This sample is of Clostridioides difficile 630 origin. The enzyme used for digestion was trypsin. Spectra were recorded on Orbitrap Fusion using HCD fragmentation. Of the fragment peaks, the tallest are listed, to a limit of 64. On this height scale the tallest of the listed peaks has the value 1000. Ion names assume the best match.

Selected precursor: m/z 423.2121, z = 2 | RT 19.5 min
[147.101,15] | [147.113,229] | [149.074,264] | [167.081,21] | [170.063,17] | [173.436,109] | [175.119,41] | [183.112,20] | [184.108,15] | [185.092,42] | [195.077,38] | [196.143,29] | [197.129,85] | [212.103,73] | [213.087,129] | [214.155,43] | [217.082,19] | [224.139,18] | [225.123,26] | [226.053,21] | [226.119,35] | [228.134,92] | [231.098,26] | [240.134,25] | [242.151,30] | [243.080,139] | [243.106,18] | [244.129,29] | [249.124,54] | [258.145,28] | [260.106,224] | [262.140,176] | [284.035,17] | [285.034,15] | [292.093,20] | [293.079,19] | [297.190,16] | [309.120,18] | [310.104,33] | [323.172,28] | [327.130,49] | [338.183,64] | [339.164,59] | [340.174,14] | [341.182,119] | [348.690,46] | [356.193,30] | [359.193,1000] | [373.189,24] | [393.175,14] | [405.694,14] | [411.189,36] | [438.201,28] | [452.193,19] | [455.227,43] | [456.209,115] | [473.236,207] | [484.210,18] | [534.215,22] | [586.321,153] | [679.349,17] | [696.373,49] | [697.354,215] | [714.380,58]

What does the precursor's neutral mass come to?
844.410 Da [(m/z − 1.00728) × 2].

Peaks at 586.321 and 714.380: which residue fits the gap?
The peaks are 128.059 apart, matching glutamine (Q) with residue mass 128.059.

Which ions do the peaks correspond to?
147.113 y1, 262.140 y2, 359.193 y3, 473.236 y4, 586.321 y5, 714.380 y6, 260.106 b2, 373.189 b3, 244.129 y2-H2O, 341.182 y3-H2O, 455.227 y4-H2O, 456.209 y4-NH3, 696.373 y6-H2O, 697.354 y6-NH3, 348.690 y6-H2O(2+), 243.080 b2-NH3, 184.108 NP-CO internal, 185.092 PD-CO internal, 212.103 NP internal, 213.087 PD internal, 214.155 QI-CO internal, 228.134 IN internal, 242.151 QI internal, 327.130 NPD internal, 356.193 QIN internal

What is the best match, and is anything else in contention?
MQINPDK [firm, 99%]

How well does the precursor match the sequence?
From the calculated m/z, 423.2129, an error of -1.9 ppm follows.